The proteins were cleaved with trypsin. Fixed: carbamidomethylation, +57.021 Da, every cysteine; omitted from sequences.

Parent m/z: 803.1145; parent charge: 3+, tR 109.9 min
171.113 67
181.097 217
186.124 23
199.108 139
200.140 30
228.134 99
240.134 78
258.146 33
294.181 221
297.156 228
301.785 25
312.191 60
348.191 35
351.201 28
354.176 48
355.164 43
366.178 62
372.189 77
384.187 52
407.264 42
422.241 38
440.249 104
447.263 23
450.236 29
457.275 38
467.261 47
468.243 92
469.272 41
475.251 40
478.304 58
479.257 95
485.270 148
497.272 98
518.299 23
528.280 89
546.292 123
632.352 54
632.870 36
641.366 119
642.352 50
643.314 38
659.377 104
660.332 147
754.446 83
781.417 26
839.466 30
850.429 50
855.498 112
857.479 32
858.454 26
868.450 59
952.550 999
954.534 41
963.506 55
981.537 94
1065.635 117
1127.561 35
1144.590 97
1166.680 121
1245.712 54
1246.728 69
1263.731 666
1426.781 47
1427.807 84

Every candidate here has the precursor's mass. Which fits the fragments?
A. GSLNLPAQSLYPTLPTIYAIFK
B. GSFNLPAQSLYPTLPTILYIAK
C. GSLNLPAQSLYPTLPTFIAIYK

Choice A, GSLNLPAQSLYPTLPTIYAIFK.

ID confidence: 0.99
Fragment ions: 952.550 (y8); 1263.731 (y11); 297.156 (PAQ internal); 294.181 (y2); 181.097 (PT-H2O internal); 485.270 (b5); 660.332 (PAQSLY internal); 199.108 (PT internal); 546.292 (PTIYA internal); 1166.680 (y10); 641.366 (y5); 1065.635 (y9); 855.498 (y7); 659.377 (PTIYAI internal); 228.134 (LN internal); 497.272 (PAQSL internal); 1144.590 (b11); 981.537 (b10); 468.243 (b5-NH3); 754.446 (y6); 240.134 (b3-H2O); 372.189 (b4); 171.113 (PT-CO internal); 312.191 (PTL internal); 868.450 (b9); 478.304 (y4); 1245.712 (y11-H2O); 384.187 (PAQS internal); 850.429 (b9-H2O); 354.176 (b4-H2O); 1426.781 (y12); 467.261 (b5-H2O); 355.164 (b4-NH3); 407.264 (y3); 475.251 (LYPT internal); 457.275 (a5); 348.191 (IYA internal); 1127.561 (b11-NH3); 258.146 (b3); 200.140 (LN-CO internal); 781.417 (b8)